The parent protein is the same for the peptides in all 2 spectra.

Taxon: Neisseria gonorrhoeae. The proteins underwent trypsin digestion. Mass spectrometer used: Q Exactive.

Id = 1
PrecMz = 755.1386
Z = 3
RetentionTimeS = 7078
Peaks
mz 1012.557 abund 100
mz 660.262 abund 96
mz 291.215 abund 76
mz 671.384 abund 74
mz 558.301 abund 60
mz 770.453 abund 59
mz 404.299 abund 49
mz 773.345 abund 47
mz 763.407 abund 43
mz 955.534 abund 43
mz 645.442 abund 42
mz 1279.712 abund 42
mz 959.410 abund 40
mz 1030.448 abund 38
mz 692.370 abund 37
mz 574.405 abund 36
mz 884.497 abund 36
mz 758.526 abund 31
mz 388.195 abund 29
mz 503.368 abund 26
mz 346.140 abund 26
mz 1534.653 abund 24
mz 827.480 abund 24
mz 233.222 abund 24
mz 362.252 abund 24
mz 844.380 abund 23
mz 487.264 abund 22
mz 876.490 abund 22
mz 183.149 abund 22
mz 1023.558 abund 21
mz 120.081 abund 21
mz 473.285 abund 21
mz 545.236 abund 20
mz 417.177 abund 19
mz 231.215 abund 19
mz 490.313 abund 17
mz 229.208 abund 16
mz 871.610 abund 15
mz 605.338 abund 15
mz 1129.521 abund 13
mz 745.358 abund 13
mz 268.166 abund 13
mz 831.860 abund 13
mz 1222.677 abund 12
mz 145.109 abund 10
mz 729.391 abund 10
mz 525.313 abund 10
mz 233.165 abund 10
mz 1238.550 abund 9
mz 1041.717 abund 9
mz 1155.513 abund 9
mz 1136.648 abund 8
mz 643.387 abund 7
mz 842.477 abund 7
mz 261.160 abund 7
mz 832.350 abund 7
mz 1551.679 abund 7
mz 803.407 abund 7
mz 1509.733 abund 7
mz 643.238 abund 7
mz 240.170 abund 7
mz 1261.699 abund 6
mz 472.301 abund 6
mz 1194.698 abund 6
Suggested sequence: [+144.1021]-AGDVALVGGAGPIGLLLAAVLK[+144.1021] (confidence 99%)
Peak labels: y1 = 291.215, y2 = 404.299, y3 = 503.368, y4 = 574.405, y5 = 645.442, y6 = 758.526, y7 = 871.610, y9 = 1041.717, b3 = 388.195, b4 = 487.264, b5 = 558.301, b6 = 671.384, b7 = 770.453, b8 = 827.480, b9 = 884.497, b10 = 955.534, b11 = 1012.557, b14 = 1279.712, b14-H2O = 1261.699, a6 = 643.387, internal-GPI = 268.166, intact tag = 145.109

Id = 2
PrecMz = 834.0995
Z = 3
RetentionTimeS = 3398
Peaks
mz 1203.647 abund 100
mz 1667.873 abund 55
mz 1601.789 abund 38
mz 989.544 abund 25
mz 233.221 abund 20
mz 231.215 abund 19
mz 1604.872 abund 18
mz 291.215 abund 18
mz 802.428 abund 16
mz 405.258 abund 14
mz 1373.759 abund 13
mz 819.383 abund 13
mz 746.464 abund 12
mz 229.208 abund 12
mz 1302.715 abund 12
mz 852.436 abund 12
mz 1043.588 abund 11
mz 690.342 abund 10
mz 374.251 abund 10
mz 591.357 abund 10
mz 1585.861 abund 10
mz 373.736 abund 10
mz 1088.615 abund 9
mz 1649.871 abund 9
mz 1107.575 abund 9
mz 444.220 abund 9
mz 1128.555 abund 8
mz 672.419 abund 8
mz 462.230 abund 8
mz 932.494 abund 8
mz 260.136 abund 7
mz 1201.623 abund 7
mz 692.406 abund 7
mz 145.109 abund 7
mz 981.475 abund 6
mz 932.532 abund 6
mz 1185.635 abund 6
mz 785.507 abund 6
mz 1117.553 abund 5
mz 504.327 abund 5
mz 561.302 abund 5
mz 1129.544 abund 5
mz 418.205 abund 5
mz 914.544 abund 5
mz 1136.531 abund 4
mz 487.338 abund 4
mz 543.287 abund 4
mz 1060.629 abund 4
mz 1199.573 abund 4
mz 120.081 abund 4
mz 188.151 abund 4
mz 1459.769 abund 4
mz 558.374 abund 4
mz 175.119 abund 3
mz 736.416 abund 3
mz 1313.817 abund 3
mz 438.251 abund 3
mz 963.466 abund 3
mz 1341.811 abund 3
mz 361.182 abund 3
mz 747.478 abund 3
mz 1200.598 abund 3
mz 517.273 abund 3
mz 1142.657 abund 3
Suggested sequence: [+144.1021]-K[+144.1021]LTNGEGVDVAFEC[+57.0215]TSVNK[+144.1021] (confidence 90%)
Peak labels: y1 = 291.215, y2 = 405.258, y3 = 504.327, y4 = 591.357, y5 = 692.406, y6 = 852.436, y7 = 981.475, y8 = 1128.555, y6-NH3++ = 418.205, y7-H2O = 963.466, b9-NH3 = 1185.635, F immonium = 120.081, intact tag = 145.109

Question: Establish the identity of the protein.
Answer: (R,R)-butanediol dehydrogenase (budC, Q5FA46).

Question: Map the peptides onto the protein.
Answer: AGDVALVGGAGPIGLLLAAVLK (173-194), KLTNGEGVDVAFECTSVNK (236-254).

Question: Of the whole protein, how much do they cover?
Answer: Coverage = 41/354 residues = 12%.